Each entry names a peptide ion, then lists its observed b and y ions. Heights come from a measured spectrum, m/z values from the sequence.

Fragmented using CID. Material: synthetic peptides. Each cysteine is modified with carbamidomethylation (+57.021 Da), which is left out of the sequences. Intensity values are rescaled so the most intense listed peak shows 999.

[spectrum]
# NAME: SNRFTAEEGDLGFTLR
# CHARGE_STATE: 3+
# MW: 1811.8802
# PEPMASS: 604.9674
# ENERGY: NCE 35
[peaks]
175.119 [8] "y1";
195.129 [1] "y3++";
202.082 [4] "b2";
253.130 [4] "b4++";
268.663 [5] "y4++";
288.203 [40] "y2";
297.174 [3] "y5++";
339.172 [7] "b6++";
353.716 [30] "y6++";
358.183 [14] "b3";
389.251 [138] "y3";
403.693 [34] "b7++";
411.229 [15] "y7++";
439.740 [12] "y8++";
468.215 [134] "b8++";
496.725 [87] "b9++";
504.261 [52] "y9++";
505.252 [38] "b4";
536.319 [281] "y4";
554.239 [390] "b10++";
568.783 [71] "y10++";
593.341 [999] "y5";
606.299 [1] "b5";
610.781 [13] "b11++";
639.291 [155] "b12++";
654.825 [10] "y12++";
677.337 [59] "b6";
706.425 [125] "y6";
712.826 [155] "b13++";
728.359 [22] "y13++";
763.350 [92] "b14++";
806.379 [98] "b7";
806.410 [98] "y14++";
819.892 [29] "b15++";
821.452 [73] "y7";
863.431 [11] "y15++";
878.473 [110] "y8";
935.422 [28] "b8";
992.443 [13] "b9";
1007.516 [33] "y9";
1107.470 [49] "b10";
1136.558 [3] "y10";
1207.595 [1] "y11";
1220.554 [2] "b11";
1277.576 [1] "b12"

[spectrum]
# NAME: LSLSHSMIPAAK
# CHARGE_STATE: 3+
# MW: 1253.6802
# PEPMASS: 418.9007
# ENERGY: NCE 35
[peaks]
147.113 [10] "y1";
193.624 [24] "y4++";
201.123 [192] "b2";
218.150 [6] "y2";
250.166 [6] "y5++";
289.187 [8] "y3";
313.169 [32] "b6++";
314.207 [13] "b3";
359.202 [22] "y7++";
378.689 [20] "b7++";
386.240 [165] "y4";
401.239 [110] "b4";
427.731 [69] "y8++";
435.231 [26] "b8++";
471.247 [187] "y9++";
499.324 [40] "y5";
519.276 [96] "b10++";
527.789 [999] "y10++";
538.298 [12] "b5";
571.305 [776] "y11++";
625.330 [15] "b6";
630.364 [18] "y6";
717.396 [23] "y7";
756.371 [42] "b7";
854.455 [1] "y8";
869.455 [10] "b8";
941.487 [1] "y9"

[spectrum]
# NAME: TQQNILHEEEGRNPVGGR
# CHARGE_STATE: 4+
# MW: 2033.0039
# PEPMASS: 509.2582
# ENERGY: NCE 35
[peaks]
175.119 [7] "y1";
230.114 [525] "b2";
232.140 [5] "y2";
243.145 [30] "y5++";
289.162 [65] "y3";
300.167 [4] "y6++";
314.502 [4] "y9+++";
357.516 [10] "y10+++";
358.172 [50] "b3";
378.217 [7] "y7++";
388.230 [16] "y4";
406.728 [281] "y8++";
418.225 [63] "b7++";
446.217 [435] "y12+++";
471.249 [143] "y9++";
472.215 [92] "b4";
482.746 [50] "b8++";
483.911 [971] "y13+++";
485.283 [135] "y5";
521.606 [180] "y14+++";
535.771 [155] "y10++";
547.267 [27] "b9++";
559.620 [999] "y15+++";
582.624 [32] "b15+++";
585.299 [72] "b5";
599.326 [30] "y6";
600.292 [368] "y11++";
601.631 [76] "b16+++";
611.789 [47] "b10++";
620.638 [8] "b17+++";
640.299 [109] "b11++";
668.821 [351] "y12++";
698.383 [35] "b6";
718.350 [6] "b12++";
725.363 [167] "y13++";
755.427 [8] "y7";
775.371 [28] "b13++";
781.905 [79] "y14++";
812.449 [1] "y8";
835.442 [3] "b7";
873.432 [2] "b15++";
930.453 [1] "b17++";
941.491 [1] "y9";
964.485 [3] "b8";
1070.534 [1] "y10"

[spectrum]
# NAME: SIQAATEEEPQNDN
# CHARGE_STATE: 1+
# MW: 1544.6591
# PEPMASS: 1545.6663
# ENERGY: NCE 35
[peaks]
471.256 [5] "b5";
490.189 [8] "y4";
572.304 [4] "b6";
587.242 [999] "y5";
701.346 [31] "b7";
716.285 [168] "y6";
830.389 [88] "b8";
845.327 [116] "y7";
959.432 [412] "b9";
974.370 [86] "y8";
1056.484 [22] "b10";
1075.417 [122] "y9";
1146.455 [74] "y10";
1184.543 [84] "b11";
1217.492 [105] "y11";
1298.586 [122] "b12";
1345.550 [130] "y12";
1413.613 [299] "b13"

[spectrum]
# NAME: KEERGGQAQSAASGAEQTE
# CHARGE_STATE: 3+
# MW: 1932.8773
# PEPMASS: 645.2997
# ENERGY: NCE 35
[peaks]
194.097 [1] "b3++";
249.108 [95] "y2";
258.145 [6] "b2";
272.148 [1] "b4++";
300.659 [1] "b5++";
329.169 [1] "b6++";
377.167 [20] "y3";
387.187 [4] "b3";
393.199 [12] "b7++";
428.717 [29] "b8++";
492.746 [116] "b9++";
506.209 [20] "y4";
536.263 [67] "b10++";
543.289 [7] "b4";
571.781 [145] "b11++";
577.246 [6] "y5";
600.310 [4] "b5";
634.268 [711] "y6";
650.816 [41] "b13++";
679.326 [38] "b14++";
714.845 [241] "b15++";
721.300 [45] "y7";
774.356 [34] "y16++";
779.366 [430] "b16++";
785.390 [8] "b7";
792.337 [28] "y8";
843.396 [999] "b17++";
856.427 [7] "b8";
863.374 [14] "y9";
893.919 [636] "b18++";
903.398 [12] "y18++";
950.406 [24] "y10";
984.486 [3] "b9";
1071.518 [1] "b10";
1078.465 [5] "y11";
1142.555 [2] "b11";
1149.502 [3] "y12";
1213.592 [1] "b12";
1277.560 [1] "y13";
1300.624 [1] "b13";
1334.582 [1] "y14";
1357.646 [1] "b14";
1557.725 [1] "b16"

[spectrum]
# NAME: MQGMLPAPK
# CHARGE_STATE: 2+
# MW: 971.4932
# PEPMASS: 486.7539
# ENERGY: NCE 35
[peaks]
147.113 [4] "y1";
244.166 [49] "y2";
260.106 [278] "b2";
263.173 [1] "y5++";
315.203 [11] "y3";
317.128 [36] "b3";
357.204 [7] "y7++";
412.255 [172] "y4";
421.234 [106] "y8++";
448.168 [35] "b4";
525.340 [90] "y5";
561.252 [38] "b5";
656.380 [39] "y6";
658.305 [7] "b6";
713.401 [999] "y7";
729.342 [37] "b7";
826.395 [7] "b8";
841.460 [64] "y8"

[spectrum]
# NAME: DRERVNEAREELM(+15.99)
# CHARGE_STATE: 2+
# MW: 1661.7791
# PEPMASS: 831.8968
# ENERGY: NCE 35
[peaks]
272.135 [17] "b2";
279.137 [5] "y2";
401.178 [17] "b3";
408.180 [9] "y3";
450.220 [10] "b7++";
504.227 [218] "y8++";
537.222 [21] "y4";
553.761 [4] "y9++";
557.279 [16] "b4";
563.789 [63] "b9++";
628.311 [61] "b10++";
656.347 [14] "b5";
692.832 [73] "b11++";
693.324 [73] "y5";
696.333 [21] "y11++";
749.374 [154] "b12++";
764.361 [200] "y6";
770.390 [103] "b6";
774.383 [999] "y12++";
893.403 [31] "y7";
899.433 [73] "b7";
970.470 [6] "b8";
1007.446 [8] "y8";
1106.515 [15] "y9";
1126.571 [4] "b9";
1262.616 [39] "y10";
1391.658 [14] "y11"

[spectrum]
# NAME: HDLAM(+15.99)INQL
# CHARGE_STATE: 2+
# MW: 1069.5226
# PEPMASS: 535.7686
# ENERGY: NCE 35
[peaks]
219.111 [9] "b4++";
253.093 [7] "b2";
260.160 [66] "y2";
292.628 [8] "b5++";
349.171 [42] "b6++";
366.177 [20] "b3";
374.203 [204] "y3";
406.192 [142] "b7++";
437.214 [93] "b4";
470.221 [999] "b8++";
487.287 [111] "y4";
584.250 [258] "b5";
634.323 [62] "y5";
697.334 [414] "b6";
705.360 [16] "y6";
811.377 [187] "b7";
818.444 [2] "y7";
933.471 [1] "y8";
939.435 [86] "b8"

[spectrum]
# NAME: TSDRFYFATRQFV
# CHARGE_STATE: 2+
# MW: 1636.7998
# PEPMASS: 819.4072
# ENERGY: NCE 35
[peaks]
265.155 [6] "y2";
304.114 [3] "b3";
361.203 [8] "y6++";
393.213 [21] "y3";
459.211 [51] "b7++";
460.215 [55] "b4";
516.269 [31] "y8++";
545.254 [18] "b9++";
549.314 [37] "y4";
607.283 [97] "b5";
623.304 [173] "b10++";
650.362 [85] "y5";
667.854 [999] "y10++";
687.333 [118] "b11++";
721.399 [110] "y6";
725.367 [165] "y11++";
760.868 [535] "b12++";
868.468 [67] "y7";
917.415 [64] "b7";
988.452 [84] "b8";
1031.531 [87] "y8";
1089.500 [67] "b9";
1178.599 [150] "y9";
1245.601 [26] "b10";
1334.700 [7] "y10";
1373.660 [7] "b11"

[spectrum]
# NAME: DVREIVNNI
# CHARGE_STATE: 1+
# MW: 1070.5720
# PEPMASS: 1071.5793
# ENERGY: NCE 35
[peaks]
360.188 [1] "y3";
371.204 [12] "b3";
459.256 [2] "y4";
500.246 [12] "b4";
572.340 [1] "y5";
613.330 [15] "b5";
701.383 [2] "y6";
712.399 [16] "b6";
826.442 [62] "b7";
857.484 [29] "y7";
940.485 [50] "b8";
956.552 [999] "y8"

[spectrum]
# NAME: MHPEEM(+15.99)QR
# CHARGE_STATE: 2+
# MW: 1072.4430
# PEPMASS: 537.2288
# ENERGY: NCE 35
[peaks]
175.119 [8] "y1";
248.105 [1] "b4++";
269.107 [539] "b2";
290.131 [1] "y4++";
303.178 [3] "y2";
354.653 [1] "y5++";
366.159 [4] "b3";
403.179 [44] "y6++";
450.173 [15] "b7++";
450.213 [15] "y3";
471.709 [52] "y7++";
495.202 [11] "b4";
579.255 [13] "y4";
624.245 [9] "b5";
708.298 [18] "y5";
771.280 [4] "b6";
805.351 [999] "y6";
899.339 [16] "b7";
942.410 [1] "y7"

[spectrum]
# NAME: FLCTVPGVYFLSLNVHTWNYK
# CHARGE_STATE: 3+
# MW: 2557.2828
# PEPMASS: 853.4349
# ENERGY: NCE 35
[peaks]
261.160 [19] "b2";
310.176 [6] "y2";
356.177 [20] "y5++";
421.190 [32] "b3";
424.219 [17] "y3";
474.240 [14] "y7++";
522.238 [34] "b4";
531.262 [15] "y8++";
610.298 [28] "y4";
621.307 [97] "b5";
631.320 [22] "y10++";
687.862 [111] "y11++";
711.346 [43] "y5";
718.359 [47] "b6";
761.396 [69] "y12++";
775.381 [40] "b7";
842.928 [41] "y13++";
874.449 [13] "b8";
892.462 [21] "y14++";
920.973 [37] "y15++";
924.479 [38] "b16++";
947.473 [37] "y7";
969.499 [999] "y16++";
1019.033 [86] "y17++";
1037.512 [27] "b9";
1061.516 [33] "y8";
1068.043 [30] "b18++";
1069.557 [238] "y18++";
1149.572 [327] "y19++";
1174.600 [14] "y9";
1184.581 [19] "b10";
1206.596 [33] "b20++";
1261.632 [20] "y10";
1297.665 [5] "b11";
1374.716 [80] "y11";
1384.697 [9] "b12";
1497.781 [3] "b13";
1521.785 [3] "y12";
1611.824 [1] "b14";
1684.848 [1] "y13";
1710.892 [2] "b15";
1937.991 [1] "y16"

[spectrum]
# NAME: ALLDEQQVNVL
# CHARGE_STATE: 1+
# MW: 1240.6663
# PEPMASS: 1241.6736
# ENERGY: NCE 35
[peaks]
413.239 [3] "b4";
444.282 [1] "y4";
542.282 [6] "b5";
572.340 [11] "y5";
670.341 [19] "b6";
700.399 [11] "y6";
798.399 [64] "b7";
829.441 [2] "y7";
897.468 [210] "b8";
944.468 [3] "y8";
1011.511 [134] "b9";
1057.552 [9] "y9";
1110.579 [999] "b10";
1170.636 [1] "y10"